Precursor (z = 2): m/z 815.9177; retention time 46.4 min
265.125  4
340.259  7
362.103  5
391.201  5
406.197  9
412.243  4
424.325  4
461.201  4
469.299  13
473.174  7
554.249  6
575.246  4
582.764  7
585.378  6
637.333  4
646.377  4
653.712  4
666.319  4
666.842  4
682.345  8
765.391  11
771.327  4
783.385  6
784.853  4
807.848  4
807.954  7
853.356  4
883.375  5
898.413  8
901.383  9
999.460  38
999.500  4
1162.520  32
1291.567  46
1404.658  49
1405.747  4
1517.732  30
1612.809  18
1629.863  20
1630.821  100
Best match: LLLEYTDTKYEDK [secure]
PTMs: none
Molecular formula: C74H115N15O26
Precursor mass error: +4.3 ppm
Matched intensity: 69%
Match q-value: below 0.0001
Order not fixed by the main ion series: Y10-K13
Annotation:
* 1630.82 = prec
* 1404.66 = y_11
* 1291.57 = y_10
* 999.46 = y_8
* 1162.52 = y_9
* 1517.73 = y_12
* 469.30 = b_4
* 406.20 = LEY internal
* 682.35 = y_5
* 898.41 = y_7
* 340.26 = b_3
* 554.25 = y_4
* 783.39 = y_6

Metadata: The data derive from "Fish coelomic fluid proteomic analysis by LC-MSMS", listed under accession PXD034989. The protease here was trypsin. Measured on timsTOF Pro.